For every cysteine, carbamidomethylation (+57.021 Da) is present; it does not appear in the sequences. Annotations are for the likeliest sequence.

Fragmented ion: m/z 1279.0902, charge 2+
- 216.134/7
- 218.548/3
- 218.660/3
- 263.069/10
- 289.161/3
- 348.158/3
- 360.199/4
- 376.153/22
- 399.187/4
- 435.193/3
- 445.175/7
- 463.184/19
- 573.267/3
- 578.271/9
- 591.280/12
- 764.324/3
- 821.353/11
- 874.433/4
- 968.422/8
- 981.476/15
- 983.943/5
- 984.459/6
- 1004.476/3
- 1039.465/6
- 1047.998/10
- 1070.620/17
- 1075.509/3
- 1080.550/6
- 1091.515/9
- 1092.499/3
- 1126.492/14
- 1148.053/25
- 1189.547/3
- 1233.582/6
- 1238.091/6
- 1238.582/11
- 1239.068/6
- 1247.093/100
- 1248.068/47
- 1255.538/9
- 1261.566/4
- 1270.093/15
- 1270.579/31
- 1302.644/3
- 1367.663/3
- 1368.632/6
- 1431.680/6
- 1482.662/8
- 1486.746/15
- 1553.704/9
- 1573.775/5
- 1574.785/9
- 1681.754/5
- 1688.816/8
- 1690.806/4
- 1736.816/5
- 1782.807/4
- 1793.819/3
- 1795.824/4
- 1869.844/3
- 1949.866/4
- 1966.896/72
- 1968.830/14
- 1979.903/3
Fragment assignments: {"y2 +NR": 289.161, "y3 +A": 360.199, "y5 +SM": 578.271, "y7 +GE": 764.324, "y8 +G": 821.353, "y9 +F": 968.422, "y10 +A": 1039.465, "y11 +S": 1126.492, "y12 +E": 1255.538, "y13 +L": 1368.632, "y14 +N": 1482.662, "y15 +A": 1553.704, "y16 +Q": 1681.754, "y17 +T": 1782.807, "y18 +S": 1869.844, "y19 +P": 1966.896, "y19++": 983.943, "y20++ +K": 1047.998, "y21++ +S": 1091.515, "y22++ +L": 1148.053, "b2 +M(+15.99)D": 263.069, "b3 +L": 376.153, "b4 +S": 463.184, "b5 +K": 591.280, "b9": 1004.476, "b10 +A": 1075.509, "b11 +N": 1189.547, "b12 +L": 1302.644, "b13 +E": 1431.680, "b16 +SAF": 1736.816, "b17 +G": 1793.819, "b19 +GE": 1979.903, "y19-NH3": 1949.866, "b4-CH4SO": 399.187, "b4-H2O": 445.175, "b5-H2O": 573.267, "a3": 348.158, "a4": 435.193, "p-CH4SO++": 1247.093, "p-H2O++": 1270.093, "p-NH3++": 1270.579, "int SK": 216.134}
First choice: M(+15.99)DLSKPSTQANLESAFGGESMANR - 0.99
PTMs: oxidation on M1 | Elemental formula: C104H169N31O40S2 | Precursor mass error: +2.9 ppm | Share of listed intensity explained: 71% | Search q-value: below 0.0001 | Measured neutral mass: 2556.166 Da | Order taken from the database: M1-D2, G18-E19, S20-M21, N23-R24

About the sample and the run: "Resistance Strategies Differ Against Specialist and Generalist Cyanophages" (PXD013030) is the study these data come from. Proteins were cut into peptides with trypsin. Peptides were fragmented with HCD and the spectra were recorded on Q Exactive.